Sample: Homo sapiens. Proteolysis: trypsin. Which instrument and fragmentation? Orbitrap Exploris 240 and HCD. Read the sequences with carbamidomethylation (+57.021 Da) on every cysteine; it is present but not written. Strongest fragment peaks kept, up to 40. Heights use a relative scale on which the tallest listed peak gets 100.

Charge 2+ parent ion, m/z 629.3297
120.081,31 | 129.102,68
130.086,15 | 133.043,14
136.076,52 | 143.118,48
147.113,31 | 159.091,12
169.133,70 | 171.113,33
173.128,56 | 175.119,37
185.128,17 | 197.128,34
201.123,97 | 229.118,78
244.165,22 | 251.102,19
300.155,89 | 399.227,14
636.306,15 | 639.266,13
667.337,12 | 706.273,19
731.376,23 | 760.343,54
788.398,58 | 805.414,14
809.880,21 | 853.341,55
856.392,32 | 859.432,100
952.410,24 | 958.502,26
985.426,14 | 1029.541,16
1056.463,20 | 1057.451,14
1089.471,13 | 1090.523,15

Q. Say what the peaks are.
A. 147.113 = y1 +K; 731.376 = y6; 788.398 = y7 +G; 859.432 = y8 +A; 958.502 = y9 +V; 1029.541 = y10 +A; 229.118 = b2 +DL; 300.155 = b3 +A; 399.227 = b4 +V; 129.102 = y1-H2O; 130.086 = y1-NH3; 201.123 = a2

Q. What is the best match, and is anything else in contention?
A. DLAVAGPEMQVK
Reliability: 0.99

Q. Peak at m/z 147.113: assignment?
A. The annotation at m/z 147.113 is y1, which stands for the last residue (K), charge 1+.

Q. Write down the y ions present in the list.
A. y1, y6, y7, y8, y9 and y10.

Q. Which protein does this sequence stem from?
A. Major vault protein (MVP, Q14764), residues 809 to 820.